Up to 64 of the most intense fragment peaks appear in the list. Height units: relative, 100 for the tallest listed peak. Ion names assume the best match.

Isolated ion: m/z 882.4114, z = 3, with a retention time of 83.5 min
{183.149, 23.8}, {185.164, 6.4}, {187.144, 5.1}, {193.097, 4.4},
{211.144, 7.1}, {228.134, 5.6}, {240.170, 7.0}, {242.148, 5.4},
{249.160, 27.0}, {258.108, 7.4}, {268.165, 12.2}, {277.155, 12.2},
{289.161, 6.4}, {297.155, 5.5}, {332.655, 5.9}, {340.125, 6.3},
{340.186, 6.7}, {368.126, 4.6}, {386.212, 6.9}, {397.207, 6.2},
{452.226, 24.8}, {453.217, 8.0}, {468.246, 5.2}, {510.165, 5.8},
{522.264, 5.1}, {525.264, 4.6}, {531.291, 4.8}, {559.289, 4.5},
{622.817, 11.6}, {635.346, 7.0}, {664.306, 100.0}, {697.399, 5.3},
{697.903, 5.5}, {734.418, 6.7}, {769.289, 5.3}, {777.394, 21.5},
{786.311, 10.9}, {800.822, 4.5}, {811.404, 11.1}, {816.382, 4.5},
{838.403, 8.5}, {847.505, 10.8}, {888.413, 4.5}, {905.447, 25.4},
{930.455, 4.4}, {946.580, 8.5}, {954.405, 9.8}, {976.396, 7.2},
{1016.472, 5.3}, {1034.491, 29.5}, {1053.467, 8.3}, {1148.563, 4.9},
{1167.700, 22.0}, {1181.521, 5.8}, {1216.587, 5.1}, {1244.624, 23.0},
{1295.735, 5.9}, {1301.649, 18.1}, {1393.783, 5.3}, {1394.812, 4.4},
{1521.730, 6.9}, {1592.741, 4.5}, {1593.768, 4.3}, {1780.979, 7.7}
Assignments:
m/z 289.161: y2 +NR
m/z 452.226: y3 +Y
m/z 664.306: y5 +PD
m/z 332.655: y5^2
m/z 777.394: y6 +L
m/z 905.447: y7 +Q
m/z 1034.491: y8 +E
m/z 1244.624: y10 +PI
m/z 622.817: y10^2
m/z 1301.649: y11 +G
m/z 1521.730: y13 +GY
m/z 930.455: y17^2
m/z 277.155: b2 +YI
m/z 786.311: b6
m/z 954.405: b8 +PA
m/z 1053.467: b9 +V
m/z 1181.521: b11 +AG
m/z 888.413: y7-17
m/z 1016.472: y8-18
m/z 769.289: b6-17
m/z 249.160: a2
m/z 183.149: PI-28 internal
m/z 211.144: PI internal
m/z 228.134: VAG internal
m/z 242.148: QL internal
m/z 258.108: EQ internal
m/z 268.165: PAV internal
m/z 340.186: PIE internal
m/z 397.207: GPIE internal
m/z 468.246: PIEQ internal
m/z 510.165: YDQC internal
m/z 559.289: PAVAGY internal
Peptide matches:
1. YIYDQCPAVAGYGPIEQLPDYNR	99%
Modified residues: none; Elemental formula: C120H173N29O37S; Precursor mass error: -5.4 ppm; Cleavages seen: 14 of 22; Measured neutral mass: 2644.212 Da

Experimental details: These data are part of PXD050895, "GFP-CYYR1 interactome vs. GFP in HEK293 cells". Organism: Homo sapiens. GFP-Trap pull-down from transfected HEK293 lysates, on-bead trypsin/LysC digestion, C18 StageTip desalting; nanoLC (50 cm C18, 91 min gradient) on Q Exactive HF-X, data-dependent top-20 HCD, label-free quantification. Recorded for this sample: strain: HEK293; material: cell lysate; extract: GFP-Trap affinity pull-down. The proteins underwent trypsin digestion. Instrument: Q Exactive HF-X, HCD.